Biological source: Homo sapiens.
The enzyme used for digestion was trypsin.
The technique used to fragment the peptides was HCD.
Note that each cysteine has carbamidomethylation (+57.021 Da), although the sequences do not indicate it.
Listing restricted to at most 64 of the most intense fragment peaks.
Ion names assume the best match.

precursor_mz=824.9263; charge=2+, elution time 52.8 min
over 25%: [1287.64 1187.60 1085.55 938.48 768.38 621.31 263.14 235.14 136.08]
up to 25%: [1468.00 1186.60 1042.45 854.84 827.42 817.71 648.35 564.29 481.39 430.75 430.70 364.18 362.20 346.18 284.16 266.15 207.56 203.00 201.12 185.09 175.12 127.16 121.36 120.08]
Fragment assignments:
ion	m/z
immonium F	120.08
immonium Y	136.08
y1+	175.12
internal-VT	201.12
a2+	235.14
b2+	263.14
internal-YVT-H2O	346.18
b3+	362.20
internal-YVT	364.18
y5+	564.29
y6+	621.31
y7+	768.38
y9+	938.48
b10+	1085.55
y11+	1186.60
y12+	1287.64
Best hit: VYVTTFLGFGGNFAR
How sure: near certain, 98%
Monoisotopic mass: 1647.8409 Da | Share of listed intensity explained: 78% | Protein match: Ectonucleoside triphosphate diphosphohydrolase 7 (ENTPD7, Q9NQZ7) | Organism: Homo sapiens | Precursor neutral mass: 1647.838 Da | Residues whose order the peaks leave open: V1-Y2, T5-F6, L7-G8, G11-A14